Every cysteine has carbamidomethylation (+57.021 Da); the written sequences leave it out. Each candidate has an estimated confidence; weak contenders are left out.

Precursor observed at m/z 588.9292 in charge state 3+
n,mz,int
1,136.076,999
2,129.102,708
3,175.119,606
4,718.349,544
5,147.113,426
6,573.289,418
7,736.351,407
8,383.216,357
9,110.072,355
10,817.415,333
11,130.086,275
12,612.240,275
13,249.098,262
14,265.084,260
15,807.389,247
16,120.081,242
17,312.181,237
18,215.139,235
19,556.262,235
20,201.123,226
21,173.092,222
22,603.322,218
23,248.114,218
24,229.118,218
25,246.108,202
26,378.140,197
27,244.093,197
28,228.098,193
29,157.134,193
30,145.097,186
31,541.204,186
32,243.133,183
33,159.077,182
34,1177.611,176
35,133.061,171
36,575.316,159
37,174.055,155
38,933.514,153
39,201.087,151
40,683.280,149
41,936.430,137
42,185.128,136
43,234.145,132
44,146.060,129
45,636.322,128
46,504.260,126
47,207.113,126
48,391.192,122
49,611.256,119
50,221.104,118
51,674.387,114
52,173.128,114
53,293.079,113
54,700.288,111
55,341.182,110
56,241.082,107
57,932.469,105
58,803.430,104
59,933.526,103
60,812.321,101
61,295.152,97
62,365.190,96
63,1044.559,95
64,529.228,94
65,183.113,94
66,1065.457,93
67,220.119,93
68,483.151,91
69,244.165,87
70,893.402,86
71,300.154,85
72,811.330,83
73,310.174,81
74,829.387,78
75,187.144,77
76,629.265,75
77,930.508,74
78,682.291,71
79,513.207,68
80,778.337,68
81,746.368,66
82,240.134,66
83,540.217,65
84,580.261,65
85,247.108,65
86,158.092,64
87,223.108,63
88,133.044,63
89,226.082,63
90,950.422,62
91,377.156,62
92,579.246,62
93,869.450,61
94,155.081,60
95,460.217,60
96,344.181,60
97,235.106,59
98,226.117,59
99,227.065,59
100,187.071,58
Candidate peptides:
#1 QHEYAAEEAYW(kyn)AHR: 0.90
Modifications: oxidation to kynurenine on W11
Calculated mass: 1763.7652 Da
Error: +0.3 ppm
Observed mass: 1763.766 Da
Ions assigned:
Imm-H 110.072
Imm-Y 136.076
y1-NH3 158.092
y1 175.119
b2-H2O 248.114
b2-NH3 249.098
y2-NH3 295.152
y2 312.181
b3-H2O 377.156
b3-NH3 378.140
y3 383.216
b4-H2O 540.217
b4-NH3 541.204
y4-NH3 556.262
y4 573.289
b5-H2O 611.256
b5-NH3 612.240
b5 629.265
b6-H2O 682.291
b6-NH3 683.280
y5 736.351
y6 807.389
b7-H2O 811.330
b7-NH3 812.321
y7 936.430

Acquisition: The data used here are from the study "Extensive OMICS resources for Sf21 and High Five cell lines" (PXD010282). The study's record names Spodoptera frugiperda and Trichoplusia ni. Sample conditions: strain: Sf21; material: cells; extract: tryptic peptides, high pH reversed-phase prefractionated; method: MaxQuant Andromeda peak list, HCD FTMS. Digested with trypsin. The software merged each recognised isotope cluster into one peak at charge 1.